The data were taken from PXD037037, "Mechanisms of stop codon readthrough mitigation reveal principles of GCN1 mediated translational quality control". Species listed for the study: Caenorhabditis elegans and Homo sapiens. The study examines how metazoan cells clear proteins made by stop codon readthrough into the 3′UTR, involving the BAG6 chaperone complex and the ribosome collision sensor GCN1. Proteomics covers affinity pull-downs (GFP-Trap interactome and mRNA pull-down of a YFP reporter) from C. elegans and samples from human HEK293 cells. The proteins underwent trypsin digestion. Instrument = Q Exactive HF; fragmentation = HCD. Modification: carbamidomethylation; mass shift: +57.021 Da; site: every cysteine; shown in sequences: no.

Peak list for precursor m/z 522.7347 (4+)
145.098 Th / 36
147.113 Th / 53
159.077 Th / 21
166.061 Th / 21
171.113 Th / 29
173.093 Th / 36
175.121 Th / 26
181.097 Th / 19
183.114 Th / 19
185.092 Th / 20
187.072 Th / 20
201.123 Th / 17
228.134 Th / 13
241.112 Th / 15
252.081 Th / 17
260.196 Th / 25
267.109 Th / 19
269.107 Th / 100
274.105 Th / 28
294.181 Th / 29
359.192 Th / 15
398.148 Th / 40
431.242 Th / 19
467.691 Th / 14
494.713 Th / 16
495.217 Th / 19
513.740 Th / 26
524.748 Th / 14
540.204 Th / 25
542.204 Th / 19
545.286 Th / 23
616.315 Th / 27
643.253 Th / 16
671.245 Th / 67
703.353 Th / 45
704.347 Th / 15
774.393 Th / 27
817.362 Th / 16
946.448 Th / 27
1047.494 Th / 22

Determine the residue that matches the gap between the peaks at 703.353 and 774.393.
The residue matching the gap of 71.040 is alanine (A), residue mass 71.037.

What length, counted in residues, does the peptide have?
It has 20 residues.

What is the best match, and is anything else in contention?
MHESGEPTTATGDASANHFK, probability 99%

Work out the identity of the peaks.
145.098 [internal TA-CO]; 147.113 [y1+]; 159.077 [internal TG]; 173.093 [internal TA]; 187.072 [internal GE]; 241.112 [a2+]; 267.109 [internal HE]; 269.107 [b2+]; 274.105 [internal ESG]; 294.181 [y2+]; 398.148 [b3+]; 431.242 [y3+]; 542.204 [b5+]; 545.286 [y4+]; 616.315 [y5+]; 643.253 [a6+]; 671.245 [b6+]; 703.353 [y6+]; 774.393 [y7+]; 946.448 [y9+]; 1047.494 [y10+]

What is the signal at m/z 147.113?
m/z 147.113: y1+, the last residue (K), charge 1+.

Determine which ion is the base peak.
Peak m/z 269.107 -> b2+: the first 2 residues (MH), charge 1+.

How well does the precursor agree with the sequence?
Theory gives m/z 522.7326; the error is then +4.0 ppm.